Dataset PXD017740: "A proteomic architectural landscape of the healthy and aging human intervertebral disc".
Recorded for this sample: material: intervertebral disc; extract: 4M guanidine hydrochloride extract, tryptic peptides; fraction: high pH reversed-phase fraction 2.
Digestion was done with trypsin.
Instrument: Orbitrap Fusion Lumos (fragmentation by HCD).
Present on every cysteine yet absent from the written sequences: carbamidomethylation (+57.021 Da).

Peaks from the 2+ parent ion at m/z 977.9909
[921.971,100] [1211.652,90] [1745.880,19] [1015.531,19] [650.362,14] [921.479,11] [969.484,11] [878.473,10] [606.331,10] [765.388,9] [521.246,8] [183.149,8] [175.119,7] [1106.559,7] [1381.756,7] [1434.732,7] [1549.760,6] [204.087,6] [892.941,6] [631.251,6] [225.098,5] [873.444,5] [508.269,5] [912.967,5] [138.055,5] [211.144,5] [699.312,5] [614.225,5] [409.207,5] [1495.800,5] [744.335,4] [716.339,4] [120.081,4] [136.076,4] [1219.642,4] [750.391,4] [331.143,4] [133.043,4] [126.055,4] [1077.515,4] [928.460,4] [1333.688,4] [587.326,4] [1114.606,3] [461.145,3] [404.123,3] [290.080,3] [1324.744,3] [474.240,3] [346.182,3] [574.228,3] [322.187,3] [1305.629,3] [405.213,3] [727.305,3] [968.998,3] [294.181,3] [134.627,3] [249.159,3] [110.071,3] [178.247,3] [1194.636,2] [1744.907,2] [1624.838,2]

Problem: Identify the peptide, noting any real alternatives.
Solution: VACENGLPVHLDQSIFR, probability 99%

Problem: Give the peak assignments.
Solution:
1211.652 y10
1015.531 y8
650.362 y5
969.484 precursor-NH3 2+
878.473 y7
606.331 y10 2+
765.388 y6
183.149 int(LP-CO)
175.119 y1
1381.756 y12
892.941 y15 2+
631.251 b6
508.269 y8 2+
211.144 int(LP)
614.225 b6-NH3
1495.800 y13
744.335 b7
716.339 a7
120.081 imm(F)
331.143 b3
133.043 imm(C(cam))
1077.515 b10
928.460 y16 2+
1114.606 y9
461.145 int(CENG)
404.123 int(CEN)
290.080 int(CE)
1324.744 y11
574.228 b5
322.187 y2
1305.629 b12
727.305 b7-NH3
110.071 imm(H)
1194.636 y10-NH3
1624.838 y14